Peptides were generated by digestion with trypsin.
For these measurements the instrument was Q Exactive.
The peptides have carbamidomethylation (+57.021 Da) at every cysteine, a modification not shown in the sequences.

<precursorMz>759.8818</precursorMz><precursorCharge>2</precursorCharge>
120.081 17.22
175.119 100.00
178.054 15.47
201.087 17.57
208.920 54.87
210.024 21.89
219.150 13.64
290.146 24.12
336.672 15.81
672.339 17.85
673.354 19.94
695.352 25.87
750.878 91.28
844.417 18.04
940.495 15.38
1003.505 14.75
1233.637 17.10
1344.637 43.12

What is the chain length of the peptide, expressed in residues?
Length: 13 residues.

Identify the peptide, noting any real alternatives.
* EALFTLGDRPEDR (prob. 99%)

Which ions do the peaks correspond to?
mz,ion
175.119,y1
750.878,p-H2O 2+
1344.637,b12
695.352,y12 2+
290.146,y2
672.339,y5
201.087,b2
120.081,imm. F
1003.505,b9

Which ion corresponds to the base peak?
The signal at m/z 175.119 is annotated y1: the last residue (R), charge 1+.

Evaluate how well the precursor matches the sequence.
Calc. m/z 759.8810, error +1.1 ppm.

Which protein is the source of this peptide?
FO synthase (fbiC, A0A9R0P3F5), residues 122 to 134.

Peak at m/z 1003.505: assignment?
Ion b9 is the peak at m/z 1003.505: the first 9 residues (EALFTLGDR), charge 1+.